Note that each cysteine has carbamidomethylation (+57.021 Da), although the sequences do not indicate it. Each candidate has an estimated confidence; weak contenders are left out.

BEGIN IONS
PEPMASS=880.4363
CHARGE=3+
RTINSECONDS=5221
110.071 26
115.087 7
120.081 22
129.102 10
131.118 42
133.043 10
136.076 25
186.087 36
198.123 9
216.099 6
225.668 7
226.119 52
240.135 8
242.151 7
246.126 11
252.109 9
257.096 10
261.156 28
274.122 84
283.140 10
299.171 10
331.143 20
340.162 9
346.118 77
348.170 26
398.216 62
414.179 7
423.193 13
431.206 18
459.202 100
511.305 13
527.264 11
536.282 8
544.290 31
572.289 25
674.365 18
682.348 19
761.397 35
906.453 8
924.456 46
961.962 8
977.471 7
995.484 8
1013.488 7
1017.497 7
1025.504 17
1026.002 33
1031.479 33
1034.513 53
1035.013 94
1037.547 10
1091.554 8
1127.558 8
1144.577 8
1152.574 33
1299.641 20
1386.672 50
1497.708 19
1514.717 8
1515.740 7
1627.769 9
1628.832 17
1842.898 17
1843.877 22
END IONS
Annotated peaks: 261.156 [y2]; 398.216 [y3]; 511.305 [y4]; 674.365 [y5]; 761.397 [y6]; 924.456 [y7]; 1037.547 [y8]; 1152.574 [y9]; 1299.641 [y10]; 1386.672 [y11]; 1514.717 [y12]; 1842.898 [y16]; 1034.513 [y18++]; 274.122 [b2]; 331.143 [b3]; 459.202 [b4]; 572.289 [b5]; 129.102 [y1-H2O]; 906.453 [y7-H2O]; 1497.708 [y12-NH3]; 977.471 [y17-NH3++]; 1025.504 [y18-H2O++]; 1026.002 [y18-NH3++]; 246.126 [a2]; 431.206 [a4]; 544.290 [a5]; 186.087 [internal-GQ]; 198.123 [internal-PQ-CO]; 216.099 [internal-QS]; 226.119 [internal-PQ]; 242.151 [internal-QI]; 252.109 [internal-HN]; 283.140 [internal-PQG]; 299.171 [internal-GQI]; 340.162 [internal-PQGG]; 346.118 [internal-CGQ]; 110.071 [immonium H]; 120.081 [immonium F]; 133.043 [immonium C(cam)]; 136.076 [immonium Y]; 1035.013 [y18++ isotope]
Ranked matches:
1) LCGQIPQGGTLQSFDIYSYLHNK (99%)
PTMs: only the fixed ones | Precursor error: +0.8 ppm | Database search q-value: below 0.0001 | Observed mass: 2638.287 Da

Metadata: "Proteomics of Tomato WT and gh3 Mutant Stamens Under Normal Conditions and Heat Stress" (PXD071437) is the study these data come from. The origin of the sample is Solanum lycopersicum. The sample: strain: Micro-Tom; material: stamens from 10 mm floral buds. The sample was digested using trypsin. The mass spectrometer used for acquisition was Q Exactive.